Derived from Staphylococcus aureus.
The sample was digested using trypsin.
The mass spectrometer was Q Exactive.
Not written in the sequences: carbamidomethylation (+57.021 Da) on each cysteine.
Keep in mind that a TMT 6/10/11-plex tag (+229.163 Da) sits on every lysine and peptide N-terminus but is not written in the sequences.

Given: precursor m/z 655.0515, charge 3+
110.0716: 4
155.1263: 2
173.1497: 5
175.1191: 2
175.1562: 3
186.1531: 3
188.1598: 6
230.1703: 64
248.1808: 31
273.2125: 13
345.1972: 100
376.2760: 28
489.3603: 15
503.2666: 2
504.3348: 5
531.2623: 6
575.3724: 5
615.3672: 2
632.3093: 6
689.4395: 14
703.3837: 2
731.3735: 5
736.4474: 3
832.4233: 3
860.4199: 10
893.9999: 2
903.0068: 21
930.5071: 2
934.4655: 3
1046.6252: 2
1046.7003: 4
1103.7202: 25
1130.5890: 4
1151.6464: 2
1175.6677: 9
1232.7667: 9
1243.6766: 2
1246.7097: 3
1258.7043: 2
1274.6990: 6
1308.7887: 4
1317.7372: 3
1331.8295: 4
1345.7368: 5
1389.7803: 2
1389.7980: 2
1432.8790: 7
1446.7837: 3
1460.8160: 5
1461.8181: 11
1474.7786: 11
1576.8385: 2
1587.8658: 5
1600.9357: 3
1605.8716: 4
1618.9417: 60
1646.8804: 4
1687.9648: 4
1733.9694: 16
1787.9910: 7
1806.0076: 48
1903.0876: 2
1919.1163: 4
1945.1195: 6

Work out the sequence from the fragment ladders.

The precursor at m/z 655.0515 with charge 3+ has a neutral mass of 1962.133 Da.

Start at 19.018 (water plus a proton) and follow the y series from the C-terminus:
y1 376.2760: +357.2582 = K(+229.16)
y2 489.3603: +113.0843 = L/I
y4 689.4395: +200.0792 = tentatively A + E, order unknown
y5 1046.7003: +357.2608 = K(+229.16)
y6 1103.7202: +57.0199 = G
y7 1232.7667: +129.0465 = E
y8 1331.8295: +99.0628 = V
y9 1432.8790: +101.0495 = T
y(n) 1618.9417: +186.0627 = tentatively W, or A + D, or E + G, order unknown
From: last y ion; to: whole peptide (MH+); difference: 344.20 = perhaps D, after taking off the terminal +229.16

From a start of one proton (1.007), the b ions read from the N-terminal end:
b1 345.1972: +344.1899 = perhaps D, after taking off the terminal +229.16
b(n) 531.2623: +186.0651 = tentatively W, or A + D, or E + G, order unknown
b(n) 632.3093: +101.0470 = T
b(n) 731.3735: +99.0642 = V
b(n) 860.4199: +129.0464 = E
b(n) 1274.6990: +414.2791 = tentatively G + K(+229.16), order unknown
b(n) 1345.7368: +71.0378 = A
b(n) 1474.7786: +129.0418 = E
b(n) 1587.8658: +113.0872 = L/I
Step from the final b ion to the whole peptide (MH+ - H2O): 357.26 = K(+229.16)

Sequence with mass gaps: {344.1899}{186.0651}TVEGKAELK. Any L could be I.

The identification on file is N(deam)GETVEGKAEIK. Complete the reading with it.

(tmt)-N(deam) weighs 344.190, for the gap of 344.1899.
GE weighs 186.064, for the gap of 186.0651.
Total: 1962.124 Da calculated, 1962.133 Da from the precursor.

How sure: 99%
Peak assignments:
345.1972  b1+
230.1703  tag ion
1618.9417  y11+
376.2760  y1+
1103.7202  y6+
489.3603  y2+
689.4395  y4+
1474.7786  b10+
860.4199  b6+
1232.7667  y7+
1432.8790  y9+
531.2623  b3+
632.3093  b4+
1274.6990  b8+
1345.7368  b9+
1587.8658  b11+
731.3735  b5+
1331.8295  y8+
1046.7003  y5+
1446.7837  a10+
1317.7372  a9+
1246.7097  a8+
1600.9357  y11-H2O+
832.4233  a6+
503.2666  a3+
615.3672  internal EGKA
703.3837  a5+